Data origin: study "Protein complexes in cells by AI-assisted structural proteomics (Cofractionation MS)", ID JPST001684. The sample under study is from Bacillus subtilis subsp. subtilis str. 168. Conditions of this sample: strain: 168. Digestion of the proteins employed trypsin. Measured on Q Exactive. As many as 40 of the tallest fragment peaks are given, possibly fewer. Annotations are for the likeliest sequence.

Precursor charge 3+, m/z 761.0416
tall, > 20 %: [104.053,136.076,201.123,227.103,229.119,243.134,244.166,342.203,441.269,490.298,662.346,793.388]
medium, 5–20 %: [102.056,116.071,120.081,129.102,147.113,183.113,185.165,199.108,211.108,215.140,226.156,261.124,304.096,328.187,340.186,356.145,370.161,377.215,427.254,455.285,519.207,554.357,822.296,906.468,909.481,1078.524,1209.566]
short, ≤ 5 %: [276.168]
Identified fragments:
y2: 276.17
y3: 377.22
y4: 490.30
y6: 662.35
y7: 793.39
y8: 906.47
y10: 1078.52
y11: 1209.57
b2: 243.13
b3: 342.20
b4: 441.27
b5: 554.36
b8: 909.48
a2: 215.14
int. PE-CO: 199.11
int. DI-CO: 201.12
int. PE: 227.10
int. DI: 229.12
int. MGD: 304.10
int. IPE: 340.19
int. PEE: 356.15
int. E[Methyl]VVI: 455.29
int. PEEY: 519.21
imm E: 102.06
imm M: 104.05
imm Y: 136.08
Plausible peptides:
1. VE[Methyl]VVIPEEYMGDIMGDITSR[Methyl] - 0.75
2. none of these - 0.25
Neutral mass: 2280.103 Da